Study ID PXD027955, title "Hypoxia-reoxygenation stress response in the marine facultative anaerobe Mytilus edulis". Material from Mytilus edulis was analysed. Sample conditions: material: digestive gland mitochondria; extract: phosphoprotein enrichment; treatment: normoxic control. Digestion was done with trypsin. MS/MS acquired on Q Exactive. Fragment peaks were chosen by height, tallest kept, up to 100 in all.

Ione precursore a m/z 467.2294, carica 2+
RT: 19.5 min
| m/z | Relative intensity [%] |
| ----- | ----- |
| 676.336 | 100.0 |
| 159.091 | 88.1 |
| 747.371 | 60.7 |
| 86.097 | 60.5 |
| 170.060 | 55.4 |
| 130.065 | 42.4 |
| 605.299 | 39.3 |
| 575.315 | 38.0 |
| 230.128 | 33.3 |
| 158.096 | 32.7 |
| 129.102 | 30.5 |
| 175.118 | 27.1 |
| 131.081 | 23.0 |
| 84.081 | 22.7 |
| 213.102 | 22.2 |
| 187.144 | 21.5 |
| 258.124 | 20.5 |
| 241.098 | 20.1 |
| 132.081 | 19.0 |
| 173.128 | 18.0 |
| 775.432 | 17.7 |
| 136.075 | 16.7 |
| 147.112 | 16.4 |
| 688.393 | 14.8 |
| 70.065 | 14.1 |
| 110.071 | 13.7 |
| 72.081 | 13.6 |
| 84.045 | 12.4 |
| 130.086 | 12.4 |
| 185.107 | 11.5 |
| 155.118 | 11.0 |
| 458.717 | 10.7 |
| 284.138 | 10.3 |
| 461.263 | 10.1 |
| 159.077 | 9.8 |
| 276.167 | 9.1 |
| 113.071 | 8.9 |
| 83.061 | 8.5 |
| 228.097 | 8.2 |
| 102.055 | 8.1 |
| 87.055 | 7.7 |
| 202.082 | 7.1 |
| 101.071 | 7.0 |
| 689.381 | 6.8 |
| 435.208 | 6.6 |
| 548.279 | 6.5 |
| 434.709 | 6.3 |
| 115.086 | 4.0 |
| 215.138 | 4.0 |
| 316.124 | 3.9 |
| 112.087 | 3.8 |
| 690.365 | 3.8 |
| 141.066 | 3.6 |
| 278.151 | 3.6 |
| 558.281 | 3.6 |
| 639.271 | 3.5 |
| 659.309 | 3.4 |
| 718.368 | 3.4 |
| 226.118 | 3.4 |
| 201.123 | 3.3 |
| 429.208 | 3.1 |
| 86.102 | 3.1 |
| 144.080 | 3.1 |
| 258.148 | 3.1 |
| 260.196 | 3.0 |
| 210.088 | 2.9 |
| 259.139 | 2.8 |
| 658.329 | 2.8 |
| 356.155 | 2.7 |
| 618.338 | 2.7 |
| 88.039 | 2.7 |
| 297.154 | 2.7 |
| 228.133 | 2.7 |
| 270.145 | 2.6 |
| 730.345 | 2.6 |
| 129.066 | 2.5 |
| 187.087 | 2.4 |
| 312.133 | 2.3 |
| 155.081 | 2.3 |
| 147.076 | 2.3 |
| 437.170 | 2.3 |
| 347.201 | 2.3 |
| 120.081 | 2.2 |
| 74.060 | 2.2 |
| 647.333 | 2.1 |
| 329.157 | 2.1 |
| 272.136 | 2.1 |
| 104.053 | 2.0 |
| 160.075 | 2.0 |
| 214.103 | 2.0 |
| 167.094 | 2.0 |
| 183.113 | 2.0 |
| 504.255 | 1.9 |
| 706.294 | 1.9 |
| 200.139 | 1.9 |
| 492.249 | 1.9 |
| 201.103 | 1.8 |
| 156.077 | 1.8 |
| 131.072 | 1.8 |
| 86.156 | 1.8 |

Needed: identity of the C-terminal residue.
R, arginine.

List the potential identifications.
WAAGSNATR (99%)

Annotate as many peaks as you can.
y1 +R = 175.118; y2 +T = 276.167; y3 +A = 347.201; y5 +SN = 548.279; y6 +G = 605.299; y7 +A = 676.336; y8 +A = 747.371; b2 +WA = 258.124; b3 +A = 329.157; y2-NH3 = 259.139; y7-H2O = 658.329; y7-NH3 = 659.309; y8-NH3 = 730.345; a2 = 230.128; precursor-NH3++ = 458.717; immonium T = 74.060; immonium N = 87.055; immonium R-NH3 = 112.087; immonium W = 159.091